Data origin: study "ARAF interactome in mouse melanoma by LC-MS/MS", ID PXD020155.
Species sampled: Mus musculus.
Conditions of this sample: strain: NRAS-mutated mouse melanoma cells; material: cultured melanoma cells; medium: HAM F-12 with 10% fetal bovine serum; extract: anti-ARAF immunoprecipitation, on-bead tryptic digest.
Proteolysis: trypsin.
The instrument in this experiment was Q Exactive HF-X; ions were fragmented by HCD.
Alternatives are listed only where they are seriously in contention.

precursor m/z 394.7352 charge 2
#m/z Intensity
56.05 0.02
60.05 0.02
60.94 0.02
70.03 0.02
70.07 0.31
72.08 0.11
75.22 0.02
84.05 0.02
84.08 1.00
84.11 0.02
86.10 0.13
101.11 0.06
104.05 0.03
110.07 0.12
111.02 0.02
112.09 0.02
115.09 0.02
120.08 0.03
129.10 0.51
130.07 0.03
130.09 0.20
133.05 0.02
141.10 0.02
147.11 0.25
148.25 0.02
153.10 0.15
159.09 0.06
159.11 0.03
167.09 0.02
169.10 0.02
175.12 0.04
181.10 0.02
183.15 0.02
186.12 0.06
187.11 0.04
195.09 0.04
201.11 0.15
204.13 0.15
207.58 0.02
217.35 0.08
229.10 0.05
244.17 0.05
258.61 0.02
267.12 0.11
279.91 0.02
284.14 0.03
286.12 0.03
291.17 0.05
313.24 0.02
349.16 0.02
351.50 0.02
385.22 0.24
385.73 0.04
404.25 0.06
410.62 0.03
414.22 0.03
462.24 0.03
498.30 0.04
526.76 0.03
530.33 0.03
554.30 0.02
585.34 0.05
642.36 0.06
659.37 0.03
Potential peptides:
- RLDISGK: probable, 95%
PTMs: none | Calculated mass: 787.4552 Da | Precursor error: +0.8 ppm | Protein match: tRNA-dihydrouridine(47) synthase [NAD(P)(+)]-like (Dus3l, Q91XI1) | Location: 287-293 | Taxon: Mus musculus | Neutral mass: 787.456 Da | Order not shown by the fragments: R1-D3
Fragment ions: 60.05 immonium S; 84.08 immonium K-17; 86.10 immonium L/I; 101.11 immonium K; 112.09 immonium R-17; 129.10 y1-18; 130.09 y1-17; 147.11 y1; 186.12 y2-18; 187.11 y2-17; 204.13 y2; 291.17 y3; 385.22 b3; 385.73 p-18^2; 404.25 y4; 498.30 b4; 585.34 b5; 642.36 b6